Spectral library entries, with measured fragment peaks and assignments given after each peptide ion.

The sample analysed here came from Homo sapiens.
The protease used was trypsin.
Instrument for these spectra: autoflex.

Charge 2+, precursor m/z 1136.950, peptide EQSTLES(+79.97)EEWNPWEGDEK
258.107 17 b2+
286.069 7
314.146 7
327.126 6 b3-H2O+
345.146 10 b3+
386.211 6
410.168 28
428.173 16 b4-H2O+
430.180 6
446.187 11 b4+
448.199 36 y4+
478.297 6
513.268 10
523.254 7
524.168 8
541.255 26 b5-H2O+
555.129 8 internal ES(+79.97)EE
577.243 15 y5+
579.249 8
584.233 8
653.349 8
654.267 7
684.294 7
688.316 11 b6+
699.273 6
714.263 12
757.281 7
757.330 17 b7-H3PO4+
763.319 24 y6+
829.380 8
830.898 7
831.269 7
842.361 11 y7-H2O+
851.360 11
851.396 6
860.376 100 y7+
862.399 8
862.432 16
883.371 6
899.455 9
932.742 6
936.418 6
957.416 8
957.472 7
959.402 7 y16-H3PO4++
960.905 10
969.976 6
974.410 30 y8+
991.949 8
997.403 16
998.387 10
1040.935 14
1041.459 9
1070.961 6
1076.265 7
1079.450 6
1088.426 6
1088.998 7
1108.420 7
1139.006 6
1161.499 12
1244.637 10
1289.544 6 y10+
1290.545 11
Estimated confidence: 0.98

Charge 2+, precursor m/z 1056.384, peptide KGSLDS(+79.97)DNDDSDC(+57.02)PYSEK
223.073 6
255.144 5 b3-H2O+
358.242 5
363.189 16 y3+
501.262 14 b5+
535.261 5
589.104 11
623.303 23 y5+
667.821 5
685.311 5 b7-H3PO4+
724.317 4
725.272 4
731.250 6
736.275 5
765.289 6 b7-H2O+
770.263 5
783.329 12 y6+
783.355 5
785.333 6
793.760 5 b14++
799.272 6
866.934 5
877.856 4
879.409 5
900.351 6
915.382 8
917.823 5
920.319 4 y15++
926.801 6
929.786 5
934.840 4
940.201 5
958.303 5
961.294 5
963.829 5 y16++
966.822 7
985.377 5 y8+
985.420 4
986.402 5
986.868 5
992.898 5
998.891 8
1003.390 4
1007.399 100 precursor-H3PO4++
1007.983 6
1008.383 16
1008.850 6
1009.421 5
1013.340 4
1016.893 6
1037.955 6
1047.364 6
1047.384 6 precursor-H2O++
1047.863 9 precursor-NH3++
1048.346 6
1048.380 27
1050.372 9
1058.912 10
1100.408 5 y9+
1107.459 4
1127.382 5 b10+
1232.476 5
1329.460 8 b12+
1654.613 5
Estimated confidence: 0.95

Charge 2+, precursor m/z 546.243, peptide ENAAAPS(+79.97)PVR
199.075 4
226.082 3 b2-H2O+
244.088 6 b2+
297.121 29 b3-H2O+
298.120 10
315.128 11 b3+
340.157 5
341.147 6
356.164 5
368.152 15 b4-H2O+
371.239 20 y3+
383.149 5
386.170 5 b4+
387.130 4
398.222 3
427.240 3
439.193 5 b5-H2O+
440.228 4
444.232 5
447.764 4
453.232 3
455.690 4
457.200 6 b5+
461.250 6
475.739 4
479.753 3
481.728 5 y9++
487.214 4
487.748 7
487.765 4
488.207 4
488.734 4
496.754 22
514.912 6
521.229 5
524.100 5
537.312 100 y5-H3PO4+
538.231 5 y4+
569.258 4
584.269 4
593.950 4
608.349 22 y6-H3PO4+
610.344 26
611.358 4
626.362 8
635.287 84 y5+
635.313 4
665.324 5
667.319 4
679.383 26 y7-H3PO4+
703.368 4
706.323 52 y6+
708.339 3
718.249 3
737.384 4
750.417 10 y8-H3PO4+
777.359 35 y7+
779.381 4
807.415 5
808.413 5
835.403 4
848.400 19 y8+
906.386 4
962.441 4 y9+
Estimated confidence: 0.99

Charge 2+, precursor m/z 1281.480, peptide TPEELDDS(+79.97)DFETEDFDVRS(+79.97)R
231.113 4
274.117 5
286.139 4
357.147 4
441.188 4
457.188 10 b4+
499.214 4
499.308 24 y4-H3PO4+
534.210 4
562.178 5
570.277 11 b5+
571.272 4
597.285 10 y4+
614.338 5 y5-H3PO4+
685.300 14 b6+
694.284 5
703.314 4
743.388 4
761.405 17 y6-H3PO4+
779.413 4
782.313 6 b7-H2O+
800.312 5
800.331 7 b7+
801.331 9
841.861 8
859.379 18 y6+
876.417 9 y7-H3PO4+
890.342 8 y14-H3PO4++
955.394 4
984.363 7 b9-H3PO4+
995.400 4
1070.920 4
1076.949 5
1085.448 7 y8-H2O+
1103.456 4 y8+
1117.900 6 y17++
1124.459 5
1124.944 5
1133.415 5
1133.437 5 y18-H3PO4++
1134.950 5
1161.482 7
1162.487 9
1174.497 18
1175.022 6
1182.424 6 y18++
1183.499 57
1191.486 4
1192.512 6
1193.011 20
1201.495 6
1204.489 6 y9+
1210.506 4
1210.983 8
1223.485 23
1224.510 6
1231.947 4
1232.493 100 precursor-H3PO4++
1243.004 5
1259.465 4
1260.476 6 b11-H3PO4+
1263.963 6
1272.470 16 precursor-H2O++
1273.491 13
Estimated confidence: 0.95

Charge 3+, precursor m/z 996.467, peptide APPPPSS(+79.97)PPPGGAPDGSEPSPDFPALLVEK
270.103 2
357.140 4 internal PDGS
375.224 5 y3+
458.189 4
468.172 19
486.180 16 internal PDGSE
488.304 8 y4+
531.734 2
547.290 4 b6+
557.216 4
564.816 12 y10++
583.237 3 internal PDGSEP
595.758 7
601.386 4 y5+
608.335 2 y11++
616.306 12 b7-H3PO4+
644.293 4
648.356 3 y12-NH3++
652.257 3
656.859 100 y12++
670.260 4
712.376 4 y13-H2O++
714.280 11 b7+
721.375 7 y13++
730.313 5
764.822 5
764.894 3 y14++
769.479 20 y7+
771.345 5
771.851 6
773.831 9
774.326 10
780.357 6
789.366 3
789.868 5
793.409 3 y15++
811.340 2 b8+
829.344 20
838.351 13
890.440 4 y17-H2O++
899.445 32 y17++
908.383 3 b9+
916.552 4 y8+
962.420 9
964.141 2
985.130 4
990.470 6 precursor-H2O+++
990.802 14 precursor-NH3+++
1031.568 5 y9+
1041.013 3
1062.466 3 b11+
1092.538 4 b13-H3PO4+
1110.452 3
1119.456 2
1119.489 3 b12+
1128.624 14 y10+
1137.567 4 y23++
1138.063 6 y23++ 13C
1190.521 49 b13+
1307.099 2
1312.712 32 y12+
1315.704 2
1403.607 3
1675.703 5 b18+
Estimated confidence: 0.90
Other candidates: APPPPS(+79.97)SPPPGGAPDGSEPSPDFPALLVEK (0.05)